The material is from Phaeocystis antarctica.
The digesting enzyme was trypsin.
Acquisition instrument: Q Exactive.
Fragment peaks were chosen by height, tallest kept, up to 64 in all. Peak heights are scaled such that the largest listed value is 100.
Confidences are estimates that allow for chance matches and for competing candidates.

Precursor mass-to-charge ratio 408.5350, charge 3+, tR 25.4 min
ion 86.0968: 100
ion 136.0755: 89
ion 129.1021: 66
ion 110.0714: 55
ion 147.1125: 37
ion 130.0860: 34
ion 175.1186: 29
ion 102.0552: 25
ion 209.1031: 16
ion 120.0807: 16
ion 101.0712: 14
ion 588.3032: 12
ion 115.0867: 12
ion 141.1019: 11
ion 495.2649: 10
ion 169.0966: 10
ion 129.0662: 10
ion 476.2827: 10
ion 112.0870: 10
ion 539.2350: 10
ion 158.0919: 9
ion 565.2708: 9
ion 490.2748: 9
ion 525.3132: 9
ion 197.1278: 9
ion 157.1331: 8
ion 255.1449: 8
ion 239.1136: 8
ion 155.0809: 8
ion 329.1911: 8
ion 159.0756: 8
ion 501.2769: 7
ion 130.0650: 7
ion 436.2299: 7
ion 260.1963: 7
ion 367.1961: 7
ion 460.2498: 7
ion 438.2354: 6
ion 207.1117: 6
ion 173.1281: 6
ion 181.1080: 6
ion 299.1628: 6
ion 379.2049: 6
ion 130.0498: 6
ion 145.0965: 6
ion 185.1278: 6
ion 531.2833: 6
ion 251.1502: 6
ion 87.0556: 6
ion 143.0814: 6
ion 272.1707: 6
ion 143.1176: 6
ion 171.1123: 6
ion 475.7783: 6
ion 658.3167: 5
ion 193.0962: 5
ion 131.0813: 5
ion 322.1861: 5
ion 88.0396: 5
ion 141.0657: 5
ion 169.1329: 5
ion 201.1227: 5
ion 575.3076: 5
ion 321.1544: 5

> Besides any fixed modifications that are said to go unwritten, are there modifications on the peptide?
No, none.

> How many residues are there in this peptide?
The peptide is 11 residues long.

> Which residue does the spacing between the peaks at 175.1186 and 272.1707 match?
They sit 97.0521 apart, and that matches proline (P) (residue mass 97.0528).

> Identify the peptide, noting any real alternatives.
HTWNPGASTPR
Chance of being right: 95%
Close rivals: none close

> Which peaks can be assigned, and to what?
- 87.0556: imm. N
- 110.0714: imm. H
- 112.0870: imm. R-NH3
- 158.0919: y1-NH3
- 175.1186: y1
- 239.1136: b2
- 255.1449: y2-NH3
- 272.1707: y2
- 460.2498: y4
- 531.2833: y5
- 539.2350: b4
- 588.3032: y6
Probable second peptide in the scan: HAIGGEYGAGYK, charge 3, m/z 408.20; its peaks: y1 147.1125, b2 209.1031, b3 322.1861, y3 367.1961, b4 379.2049, b5 436.2299, y4 438.2354, b6 565.2708, y6 658.3167